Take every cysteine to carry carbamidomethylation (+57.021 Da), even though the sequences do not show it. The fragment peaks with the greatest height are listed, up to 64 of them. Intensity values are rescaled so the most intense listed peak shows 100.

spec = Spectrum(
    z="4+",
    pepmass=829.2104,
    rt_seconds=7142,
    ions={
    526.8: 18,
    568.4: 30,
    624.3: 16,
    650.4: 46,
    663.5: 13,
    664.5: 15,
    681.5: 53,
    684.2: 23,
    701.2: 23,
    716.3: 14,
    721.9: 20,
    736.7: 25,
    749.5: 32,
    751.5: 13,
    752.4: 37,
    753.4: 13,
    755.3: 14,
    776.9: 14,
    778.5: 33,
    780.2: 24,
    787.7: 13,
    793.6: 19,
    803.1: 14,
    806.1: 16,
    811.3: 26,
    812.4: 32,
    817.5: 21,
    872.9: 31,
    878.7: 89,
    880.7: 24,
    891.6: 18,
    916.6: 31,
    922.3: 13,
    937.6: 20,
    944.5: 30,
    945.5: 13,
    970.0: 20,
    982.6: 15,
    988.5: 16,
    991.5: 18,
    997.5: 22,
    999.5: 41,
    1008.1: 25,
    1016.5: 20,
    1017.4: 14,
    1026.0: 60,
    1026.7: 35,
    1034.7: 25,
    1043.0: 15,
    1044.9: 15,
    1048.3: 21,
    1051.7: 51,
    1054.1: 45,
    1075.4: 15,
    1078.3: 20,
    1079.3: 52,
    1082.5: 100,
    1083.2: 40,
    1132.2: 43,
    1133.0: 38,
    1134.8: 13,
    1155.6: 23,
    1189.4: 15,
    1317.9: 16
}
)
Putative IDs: {"K[+8.0142]K[+8.0142]YDIPIIAQLTASNTNYLVNGQAINEGLK[+8.0142]": "99%"}
PTMs: a heavy SILAC label on K1, a heavy SILAC label on K2 and a heavy SILAC label on K30
Calculated monoisotopic mass: 3312.8144 Da
Share of listed intensity explained: 41%
Protein: 5-methyltetrahydrofolate-homocysteine methyltransferase (metH, A0A0H3KAS5)
Position in protein: 159-188
Residues whose order the peaks leave open: K1-I5, P6-L11, N15-N17, N26-E27, G28-K30
Fragment annotation: 568.4 -> y5, 681.5 -> y6, 752.4 -> y7, 880.7 -> y8, 937.6 -> y9, 1051.7 -> y10, 922.3 -> y17^2, 1008.1 -> y19^2, 664.5 -> b5, 650.4 -> b11^2, 701.2 -> b12^2, 736.7 -> b13^2, 780.2 -> b14^2, 944.5 -> b17^2, 1026.0 -> b18^2, 1082.5 -> b19^2, 1132.2 -> b20^2, 1189.4 -> b21^2, 916.6 -> b25^3, 997.5 -> b27^3, 753.4 -> y7 13C

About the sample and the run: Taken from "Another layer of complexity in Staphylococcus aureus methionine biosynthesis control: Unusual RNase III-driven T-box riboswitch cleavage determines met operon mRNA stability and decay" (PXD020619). Sample species: Staphylococcus aureus subsp. aureus str. Newman. The protease used was trypsin. Frag. method: CID. Fragment tolerance: 0.5 m/z.